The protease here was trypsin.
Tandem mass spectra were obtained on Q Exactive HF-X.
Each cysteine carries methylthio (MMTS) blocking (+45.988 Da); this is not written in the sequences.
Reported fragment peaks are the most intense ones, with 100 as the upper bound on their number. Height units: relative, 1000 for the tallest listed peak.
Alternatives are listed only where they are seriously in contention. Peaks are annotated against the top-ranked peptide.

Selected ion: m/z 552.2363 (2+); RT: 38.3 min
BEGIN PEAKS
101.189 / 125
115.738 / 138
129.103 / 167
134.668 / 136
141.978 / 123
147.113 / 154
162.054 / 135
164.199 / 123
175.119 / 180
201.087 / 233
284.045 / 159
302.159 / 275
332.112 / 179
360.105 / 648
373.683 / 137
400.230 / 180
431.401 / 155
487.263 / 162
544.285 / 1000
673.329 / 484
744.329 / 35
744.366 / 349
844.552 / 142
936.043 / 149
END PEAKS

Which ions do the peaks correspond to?
y1 = 175.119 | y3 = 400.230 | y4 = 487.263 | y5 = 544.285 | y6 = 673.329 | y7 = 744.366 | b3 = 360.105 | a3 = 332.112 | internal AE = 201.087

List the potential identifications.
[Gln->pyro-Glu]-QCVAEGSPQR
Certainty: 0.99